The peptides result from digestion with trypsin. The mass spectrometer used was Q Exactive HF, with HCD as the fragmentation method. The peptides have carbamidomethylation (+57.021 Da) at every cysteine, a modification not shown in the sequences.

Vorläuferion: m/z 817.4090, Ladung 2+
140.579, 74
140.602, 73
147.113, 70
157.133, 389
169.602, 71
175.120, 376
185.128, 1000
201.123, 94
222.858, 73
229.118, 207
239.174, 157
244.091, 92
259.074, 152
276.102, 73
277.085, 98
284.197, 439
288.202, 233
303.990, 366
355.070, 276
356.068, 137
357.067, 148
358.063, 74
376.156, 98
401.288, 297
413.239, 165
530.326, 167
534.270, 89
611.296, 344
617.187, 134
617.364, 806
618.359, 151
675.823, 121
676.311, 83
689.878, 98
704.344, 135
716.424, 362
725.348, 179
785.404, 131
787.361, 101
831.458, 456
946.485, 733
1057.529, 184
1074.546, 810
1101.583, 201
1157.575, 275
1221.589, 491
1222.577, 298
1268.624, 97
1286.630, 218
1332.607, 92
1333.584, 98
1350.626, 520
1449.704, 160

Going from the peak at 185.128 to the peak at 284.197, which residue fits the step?
The residue matching the gap of 99.069 is valine (V), residue mass 99.068.

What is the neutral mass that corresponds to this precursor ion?
The m/z less the proton mass (1.00728), all multiplied by 2, is 1632.803 Da.

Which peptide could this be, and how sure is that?
#1 ALVEM[Oxidation]QDDVSELLR - confident

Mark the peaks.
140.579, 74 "none"
140.602, 73 "none"
147.113, 70 "none"
157.133, 389 "a2"
169.602, 71 "none"
175.120, 376 "y1"
185.128, 1000 "b2"
201.123, 94 "int VE-CO"
222.858, 73 "none"
229.118, 207 "int VE"
239.174, 157 "none"
244.091, 92 "none"
259.074, 152 "int EM[Oxidation]-H2O"
276.102, 73 "int M[Oxidation]Q"
277.085, 98 "int EM[Oxidation]"
284.197, 439 "b3"
288.202, 233 "y2"
303.990, 366 "none"
355.070, 276 "none"
356.068, 137 "none"
357.067, 148 "none"
358.063, 74 "none"
376.156, 98 "int VEM[Oxidation]"
401.288, 297 "y3"
413.239, 165 "b4"
530.326, 167 "y4"
534.270, 89 "none"
611.296, 344 "y10++"
617.187, 134 "none"
617.364, 806 "y5"
618.359, 151 "none"
675.823, 121 "y11++"
676.311, 83 "none"
689.878, 98 "none"
704.344, 135 "none"
716.424, 362 "y6"
725.348, 179 "y12++"
785.404, 131 "none"
787.361, 101 "none"
831.458, 456 "y7"
946.485, 733 "y8"
1057.529, 184 "y9-NH3"
1074.546, 810 "y9"
1101.583, 201 "none"
1157.575, 275 "y10-CH4SO"
1221.589, 491 "y10"
1222.577, 298 "none"
1268.624, 97 "none"
1286.630, 218 "y11-CH4SO"
1332.607, 92 "y11-H2O"
1333.584, 98 "y11-NH3"
1350.626, 520 "y11"
1449.704, 160 "y12"

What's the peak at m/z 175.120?
The ion y1 accounts for m/z 175.120: the last residue (R), charge 1+.